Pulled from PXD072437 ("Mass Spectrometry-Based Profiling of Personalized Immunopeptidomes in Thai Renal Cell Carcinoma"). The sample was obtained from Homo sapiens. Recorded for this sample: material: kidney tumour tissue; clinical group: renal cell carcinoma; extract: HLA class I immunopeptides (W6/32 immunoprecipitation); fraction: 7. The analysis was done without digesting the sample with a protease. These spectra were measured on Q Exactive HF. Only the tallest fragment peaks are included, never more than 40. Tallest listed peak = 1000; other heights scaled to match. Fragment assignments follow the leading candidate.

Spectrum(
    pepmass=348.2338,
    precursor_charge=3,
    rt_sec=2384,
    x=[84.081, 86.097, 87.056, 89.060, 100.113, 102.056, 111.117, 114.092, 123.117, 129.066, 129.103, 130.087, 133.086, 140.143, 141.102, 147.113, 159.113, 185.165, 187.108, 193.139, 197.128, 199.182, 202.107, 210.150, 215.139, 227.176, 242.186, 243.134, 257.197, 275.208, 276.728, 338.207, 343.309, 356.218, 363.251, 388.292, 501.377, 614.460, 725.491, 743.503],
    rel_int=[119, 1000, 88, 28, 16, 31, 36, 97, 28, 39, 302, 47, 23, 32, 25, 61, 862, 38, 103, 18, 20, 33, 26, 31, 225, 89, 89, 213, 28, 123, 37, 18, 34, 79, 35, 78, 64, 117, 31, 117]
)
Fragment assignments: 147.113 y1 +K, 275.208 y2 +K, 388.292 y3 +L, 501.377 y4 +L, 614.460 y5 +L, 743.503 y6 +E, 187.108 b2 +SV, 129.103 y1-H2O, 130.087 y1-NH3, 257.197 y2-H2O, 725.491 y6-H2O, 363.251 y6-H2O²⁺, 159.113 a2, 199.182 int(LL-CO), 215.139 int(IE-CO), 227.176 int(LL), 242.186 int(LK), 243.134 int(IE), 338.207 int(IEL-H2O), 356.218 int(IEL), 84.081 immonium K-NH3, 86.097 immonium L/I, 102.056 immonium E
Hits:
* SVIELLLKK: high, 99%
Mods: none | Calculated mass: 1041.6798 Da | Cleavages seen: 7 of 8 | From protein: Proteasome adapter and scaffold protein ECM29 (ECPAS, Q5VYK3) | Protein's organism: Homo sapiens | Order taken from the database: S1-V2